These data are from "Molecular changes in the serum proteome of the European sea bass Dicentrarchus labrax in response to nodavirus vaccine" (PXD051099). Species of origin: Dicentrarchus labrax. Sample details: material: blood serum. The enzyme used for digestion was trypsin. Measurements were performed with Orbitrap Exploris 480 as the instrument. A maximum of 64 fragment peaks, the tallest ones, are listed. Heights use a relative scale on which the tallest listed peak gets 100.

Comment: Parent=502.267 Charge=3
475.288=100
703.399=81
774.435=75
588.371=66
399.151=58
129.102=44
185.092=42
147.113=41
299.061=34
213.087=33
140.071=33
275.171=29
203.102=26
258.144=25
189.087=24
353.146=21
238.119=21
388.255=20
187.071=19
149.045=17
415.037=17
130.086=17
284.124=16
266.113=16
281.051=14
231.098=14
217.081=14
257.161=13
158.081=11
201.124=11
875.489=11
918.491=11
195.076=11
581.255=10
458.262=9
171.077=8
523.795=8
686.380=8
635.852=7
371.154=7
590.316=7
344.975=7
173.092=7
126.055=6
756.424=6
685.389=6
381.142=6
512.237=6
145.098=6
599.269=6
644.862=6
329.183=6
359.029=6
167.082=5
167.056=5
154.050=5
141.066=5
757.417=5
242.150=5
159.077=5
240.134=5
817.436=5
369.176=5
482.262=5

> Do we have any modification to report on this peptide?
None.

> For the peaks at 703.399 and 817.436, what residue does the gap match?
The distance between the peaks is 114.037, which fits the residue mass of asparagine (N), 114.043.

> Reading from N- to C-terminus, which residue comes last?
K (lysine).

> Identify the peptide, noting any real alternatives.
{"SEELKTNLEQSVK": 0.99}

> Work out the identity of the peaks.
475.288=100 unknown
703.399=81 y6
774.435=75 unknown
588.371=66 unknown
399.151=58 unknown
129.102=44 y1-H2O
185.092=42 unknown
147.113=41 y1
299.061=34 unknown
213.087=33 unknown
140.071=33 unknown
275.171=29 unknown
203.102=26 unknown
258.144=25 unknown
189.087=24 a2
353.146=21 unknown
238.119=21 unknown
388.255=20 unknown
187.071=19 unknown
149.045=17 unknown
415.037=17 unknown
130.086=17 y1-NH3
284.124=16 unknown
266.113=16 unknown
281.051=14 unknown
231.098=14 unknown
217.081=14 b2
257.161=13 unknown
158.081=11 unknown
201.124=11 unknown
875.489=11 unknown
918.491=11 y8
195.076=11 unknown
581.255=10 unknown
458.262=9 unknown
171.077=8 unknown
523.795=8 y9++
686.380=8 y6-NH3
635.852=7 y11-H2O++
371.154=7 unknown
590.316=7 y5
344.975=7 unknown
173.092=7 unknown
126.055=6 unknown
756.424=6 unknown
685.389=6 y6-H2O
381.142=6 unknown
512.237=6 unknown
145.098=6 unknown
599.269=6 unknown
644.862=6 y11++
329.183=6 unknown
359.029=6 unknown
167.082=5 unknown
167.056=5 unknown
154.050=5 unknown
141.066=5 unknown
757.417=5 unknown
242.150=5 unknown
159.077=5 unknown
240.134=5 unknown
817.436=5 y7
369.176=5 unknown
482.262=5 unknown
Another precursor seems to contribute: ETADLSLQK/2 at m/z 502.77, with 231.098 is b2, 275.171 is y2, 388.255 is y3, 475.288 is y4, 588.371 is y5, 774.435 is y7, 875.489 is y8